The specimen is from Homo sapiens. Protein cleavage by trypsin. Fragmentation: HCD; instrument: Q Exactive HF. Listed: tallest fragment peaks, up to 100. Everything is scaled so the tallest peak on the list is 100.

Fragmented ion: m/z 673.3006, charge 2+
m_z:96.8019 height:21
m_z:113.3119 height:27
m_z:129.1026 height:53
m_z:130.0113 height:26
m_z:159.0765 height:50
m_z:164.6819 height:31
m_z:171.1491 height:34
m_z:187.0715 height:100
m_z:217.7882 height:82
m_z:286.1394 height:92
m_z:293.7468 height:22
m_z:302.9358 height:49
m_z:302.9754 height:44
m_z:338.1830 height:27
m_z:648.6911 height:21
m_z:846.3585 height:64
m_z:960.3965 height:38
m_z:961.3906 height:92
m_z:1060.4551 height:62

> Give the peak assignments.
338.1830 [y2 +YR], 846.3585 [y6], 961.3906 [y7 +D], 1060.4551 [y8 +V], 187.0715 [b2 +GE], 286.1394 [b3 +V], 159.0765 [a2]

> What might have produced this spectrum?
GEVVDYSEQ[+0.9840]YR
ID confidence: 0.95

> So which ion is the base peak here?
mz=187.0715; ion=b2; description=the first 2 residues (GE), charge 1+